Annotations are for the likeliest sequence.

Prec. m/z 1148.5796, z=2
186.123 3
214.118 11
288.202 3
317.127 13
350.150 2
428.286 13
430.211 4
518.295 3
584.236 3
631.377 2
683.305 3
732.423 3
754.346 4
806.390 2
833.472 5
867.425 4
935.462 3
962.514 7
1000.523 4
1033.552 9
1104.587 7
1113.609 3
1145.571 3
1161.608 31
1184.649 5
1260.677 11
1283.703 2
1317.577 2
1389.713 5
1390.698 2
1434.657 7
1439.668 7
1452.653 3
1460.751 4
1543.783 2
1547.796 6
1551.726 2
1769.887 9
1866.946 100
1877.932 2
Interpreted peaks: 428.286 y4+, 1000.523 y9+, 1113.609 y10+, 1184.649 y11+, 1769.887 y16+, 1866.946 y17+, 214.118 b2+, 317.127 b3+, 430.211 b4+, 186.123 a2+, 584.236 int(PPEME), 683.305 int(PPEMEV)
Top candidate: NVCLPPEMEVALTEDQVPALK, high
Chemical formula: C100H166N24O33S2
Explained intensity: 55%
Cleavages seen: 8 of 20
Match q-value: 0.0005
Source protein: Microtubule-associated protein 4 (MAP4, P27816)
Position in protein: 533-553
Species: Homo sapiens
Measured neutral mass: 2295.145 Da

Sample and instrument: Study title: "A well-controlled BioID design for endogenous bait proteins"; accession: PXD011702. The sample material stems from Homo sapiens. Sample conditions: strain: HCT116; material: cells; treatment: doxorubicin and biotin; dose: doxorubicin 1 µM; biotin 50 µM; time: 24 h; medium: McCoy's 5A with dialyzed FBS; extract: streptavidin enrichment of biotinylated proteins. The proteins underwent trypsin digestion. For these measurements the instrument was Q Exactive. Processing: isotope clusters collapsed and converted to charge 1; other peaks left as measured.